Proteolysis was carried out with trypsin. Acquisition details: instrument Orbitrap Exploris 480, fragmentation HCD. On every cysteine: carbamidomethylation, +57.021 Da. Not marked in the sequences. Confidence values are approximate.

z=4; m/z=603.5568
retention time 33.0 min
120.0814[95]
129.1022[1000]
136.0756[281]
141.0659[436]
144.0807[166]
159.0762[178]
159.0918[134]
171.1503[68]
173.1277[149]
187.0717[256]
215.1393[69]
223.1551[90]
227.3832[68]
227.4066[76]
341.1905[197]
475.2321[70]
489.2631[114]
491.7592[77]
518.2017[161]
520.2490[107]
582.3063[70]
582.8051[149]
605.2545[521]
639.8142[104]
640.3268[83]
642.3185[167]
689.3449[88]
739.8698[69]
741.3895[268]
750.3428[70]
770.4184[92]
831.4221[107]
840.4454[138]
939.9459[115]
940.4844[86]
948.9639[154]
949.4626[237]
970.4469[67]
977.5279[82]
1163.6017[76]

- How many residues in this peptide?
  22 residues.

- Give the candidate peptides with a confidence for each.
  1. ADSLKPGTYTVDWHVVSVDGHK, 99%

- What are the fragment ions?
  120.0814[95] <none>
129.1022[1000] <y1-18>
136.0756[281] <immonium Y>
141.0659[436] <none>
144.0807[166] <none>
159.0762[178] <a2>
159.0918[134] <immonium W>
171.1503[68] <none>
173.1277[149] <none>
187.0717[256] <b2>
215.1393[69] <none>
223.1551[90] <none>
227.3832[68] <none>
227.4066[76] <none>
341.1905[197] <y3>
475.2321[70] <none>
489.2631[114] <y9^2>
491.7592[77] <none>
518.2017[161] <none>
520.2490[107] <none>
582.3063[70] <y10^2>
582.8051[149] <none>
605.2545[521] <none>
639.8142[104] <y11^2>
640.3268[83] <none>
642.3185[167] <y6>
689.3449[88] <y12^2>
739.8698[69] <y13^2>
741.3895[268] <y7>
750.3428[70] <none>
770.4184[92] <b8>
831.4221[107] <none>
840.4454[138] <y8>
939.9459[115] <y17-18^2>
940.4844[86] <none>
948.9639[154] <y17^2>
949.4626[237] <y17^2 13C>
970.4469[67] <none>
977.5279[82] <y9>
1163.6017[76] <y10>

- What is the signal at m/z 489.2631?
  m/z 489.2631: y9^2, the last 9 residues (HVVSVDGHK), charge 2+.

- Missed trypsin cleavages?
  None present.